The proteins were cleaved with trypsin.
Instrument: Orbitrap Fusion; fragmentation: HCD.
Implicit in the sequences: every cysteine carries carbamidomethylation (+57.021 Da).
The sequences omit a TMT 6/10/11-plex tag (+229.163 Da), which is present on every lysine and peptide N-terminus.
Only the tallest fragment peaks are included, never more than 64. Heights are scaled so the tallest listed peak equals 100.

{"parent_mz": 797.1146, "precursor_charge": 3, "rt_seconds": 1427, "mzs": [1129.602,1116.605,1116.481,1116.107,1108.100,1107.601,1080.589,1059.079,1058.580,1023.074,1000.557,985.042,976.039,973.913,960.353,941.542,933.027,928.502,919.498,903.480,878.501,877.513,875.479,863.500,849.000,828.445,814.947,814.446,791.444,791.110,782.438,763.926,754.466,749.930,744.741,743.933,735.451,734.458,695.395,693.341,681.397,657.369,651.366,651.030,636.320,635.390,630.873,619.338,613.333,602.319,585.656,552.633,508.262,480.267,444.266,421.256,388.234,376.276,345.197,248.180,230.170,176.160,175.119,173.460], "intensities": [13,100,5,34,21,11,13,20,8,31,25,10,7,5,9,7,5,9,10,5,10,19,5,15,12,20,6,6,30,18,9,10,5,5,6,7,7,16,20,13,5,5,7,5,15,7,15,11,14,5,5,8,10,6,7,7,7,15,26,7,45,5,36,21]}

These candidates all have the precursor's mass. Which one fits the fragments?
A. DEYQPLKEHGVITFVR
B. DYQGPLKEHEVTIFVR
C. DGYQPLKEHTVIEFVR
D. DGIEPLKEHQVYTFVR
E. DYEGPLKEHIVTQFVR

B
b and y ions matched to peaks: 10 for A, 24 for B, 18 for C, 7 for D and 9 for E.

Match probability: 0.99
Labelled peaks: 175.119 y1, 421.256 y3, 635.390 y5, 734.458 y6, 863.500 y7, 1000.557 y8, 1129.602 y9, 743.933 y10 2+, 849.000 y12 2+, 877.513 y13 2+, 941.542 y14 2+, 1023.074 y15 2+, 345.197 b1, 508.262 b2, 636.320 b3, 693.341 b4, 903.480 b6, 630.873 b7 2+, 695.395 b8 2+, 763.926 b9 2+, 828.445 b10 2+, 928.502 b12 2+, 985.042 b13 2+, 1058.580 b14 2+, 933.027 y14-NH3 2+, 919.498 b12-H2O 2+, 976.039 b13-H2O 2+, 480.267 a2, 875.479 a6, 791.110 prec-H2O 3+, 791.444 prec-NH3 3+, 230.170 tag ion, 1059.079 b14 2+ 13C